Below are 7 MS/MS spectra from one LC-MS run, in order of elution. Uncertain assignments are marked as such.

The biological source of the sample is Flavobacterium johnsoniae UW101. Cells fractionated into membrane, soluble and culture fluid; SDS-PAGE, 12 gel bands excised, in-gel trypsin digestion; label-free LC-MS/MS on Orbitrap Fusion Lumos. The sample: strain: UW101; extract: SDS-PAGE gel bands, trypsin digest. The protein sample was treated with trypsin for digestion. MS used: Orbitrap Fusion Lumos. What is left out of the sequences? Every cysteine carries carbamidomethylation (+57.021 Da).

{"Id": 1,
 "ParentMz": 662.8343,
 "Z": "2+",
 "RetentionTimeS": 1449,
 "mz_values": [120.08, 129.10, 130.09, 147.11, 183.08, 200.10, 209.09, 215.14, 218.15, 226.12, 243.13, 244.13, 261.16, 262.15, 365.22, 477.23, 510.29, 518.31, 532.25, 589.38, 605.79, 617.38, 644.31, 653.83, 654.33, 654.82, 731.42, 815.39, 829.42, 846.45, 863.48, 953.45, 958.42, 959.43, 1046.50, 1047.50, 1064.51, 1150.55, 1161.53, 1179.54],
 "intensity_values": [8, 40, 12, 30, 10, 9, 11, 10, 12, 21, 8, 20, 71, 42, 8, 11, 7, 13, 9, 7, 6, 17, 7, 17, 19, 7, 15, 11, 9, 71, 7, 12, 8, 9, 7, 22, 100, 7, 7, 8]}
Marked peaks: no ion series assigned
Plausible peptides: unassigned
Neutral mass: 1323.654 Da

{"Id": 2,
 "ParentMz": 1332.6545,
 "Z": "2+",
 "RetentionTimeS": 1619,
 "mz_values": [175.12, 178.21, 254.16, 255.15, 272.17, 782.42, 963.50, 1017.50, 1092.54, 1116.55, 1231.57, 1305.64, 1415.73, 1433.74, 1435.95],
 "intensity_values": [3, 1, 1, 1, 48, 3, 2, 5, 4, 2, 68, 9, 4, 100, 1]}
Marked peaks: no ion series assigned
Plausible peptides: unassigned
Neutral mass: 2663.294 Da

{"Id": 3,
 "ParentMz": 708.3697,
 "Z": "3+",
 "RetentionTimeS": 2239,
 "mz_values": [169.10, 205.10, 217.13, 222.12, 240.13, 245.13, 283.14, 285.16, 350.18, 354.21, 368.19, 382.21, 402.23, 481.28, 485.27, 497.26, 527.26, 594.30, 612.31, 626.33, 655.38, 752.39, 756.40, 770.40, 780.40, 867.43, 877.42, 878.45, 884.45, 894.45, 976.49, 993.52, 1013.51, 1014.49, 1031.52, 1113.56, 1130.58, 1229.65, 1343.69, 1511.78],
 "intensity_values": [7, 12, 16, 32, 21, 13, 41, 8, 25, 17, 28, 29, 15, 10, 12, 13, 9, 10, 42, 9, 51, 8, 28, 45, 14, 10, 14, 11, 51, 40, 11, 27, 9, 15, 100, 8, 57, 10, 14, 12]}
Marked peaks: no ion series assigned
Plausible peptides: unknown
Neutral mass: 2122.087 Da

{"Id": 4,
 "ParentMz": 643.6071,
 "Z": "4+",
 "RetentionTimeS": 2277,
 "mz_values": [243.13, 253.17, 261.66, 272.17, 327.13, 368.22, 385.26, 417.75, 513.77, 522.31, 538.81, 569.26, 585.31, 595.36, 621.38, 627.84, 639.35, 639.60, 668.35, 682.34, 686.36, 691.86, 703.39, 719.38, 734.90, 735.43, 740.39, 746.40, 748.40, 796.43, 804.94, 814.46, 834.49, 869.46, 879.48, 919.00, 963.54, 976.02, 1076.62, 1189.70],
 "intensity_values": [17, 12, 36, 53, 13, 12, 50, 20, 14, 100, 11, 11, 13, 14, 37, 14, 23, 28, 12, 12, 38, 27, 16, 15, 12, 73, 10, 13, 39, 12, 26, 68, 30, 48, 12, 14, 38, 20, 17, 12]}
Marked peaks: no ion series assigned
Plausible peptides: unidentified
Neutral mass: 2570.399 Da

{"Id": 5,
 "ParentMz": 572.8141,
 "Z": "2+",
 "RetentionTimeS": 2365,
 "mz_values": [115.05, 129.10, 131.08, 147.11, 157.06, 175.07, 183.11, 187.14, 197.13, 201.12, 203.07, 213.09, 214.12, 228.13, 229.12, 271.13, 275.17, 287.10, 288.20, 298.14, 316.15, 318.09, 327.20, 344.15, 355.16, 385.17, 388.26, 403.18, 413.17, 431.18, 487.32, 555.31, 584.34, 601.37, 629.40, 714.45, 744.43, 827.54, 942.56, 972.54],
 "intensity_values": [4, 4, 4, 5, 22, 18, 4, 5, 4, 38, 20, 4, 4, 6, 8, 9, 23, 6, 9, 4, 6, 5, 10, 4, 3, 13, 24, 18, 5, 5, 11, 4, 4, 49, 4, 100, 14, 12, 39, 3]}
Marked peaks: y6 = 601.37; y5 = 487.32; y1 = 147.11; y1-H2O = 129.10; y6-NH3 = 584.34
Plausible peptides: {"IEVSDNGIGIK": "moderate"}
Neutral mass: 1143.614 Da
Further peaks fit a co-eluting peptide: SDNLINVLGAK/2 at m/z 572.32, with b2 = 203.07; y3 = 275.17; y4 = 388.26; y7 = 714.45; y8 = 827.54

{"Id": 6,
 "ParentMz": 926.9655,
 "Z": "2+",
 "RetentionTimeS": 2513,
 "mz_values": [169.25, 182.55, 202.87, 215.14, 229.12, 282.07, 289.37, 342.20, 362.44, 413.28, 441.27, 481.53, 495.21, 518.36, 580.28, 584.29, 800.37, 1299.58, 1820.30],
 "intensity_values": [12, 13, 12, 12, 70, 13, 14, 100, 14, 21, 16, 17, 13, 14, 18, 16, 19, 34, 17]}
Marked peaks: no ion series assigned
Plausible peptides: no peptide assigned
Neutral mass: 1851.916 Da

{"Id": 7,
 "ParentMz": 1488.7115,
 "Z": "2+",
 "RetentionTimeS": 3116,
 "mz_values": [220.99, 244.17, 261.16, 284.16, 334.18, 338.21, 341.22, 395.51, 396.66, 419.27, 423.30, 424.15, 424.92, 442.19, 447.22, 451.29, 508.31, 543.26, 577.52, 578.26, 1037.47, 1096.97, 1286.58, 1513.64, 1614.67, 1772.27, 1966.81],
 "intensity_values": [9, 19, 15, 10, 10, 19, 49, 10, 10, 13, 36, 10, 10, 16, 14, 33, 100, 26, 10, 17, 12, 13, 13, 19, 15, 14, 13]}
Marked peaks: no ion series assigned
Plausible peptides: no reliable match
Neutral mass: 2975.408 Da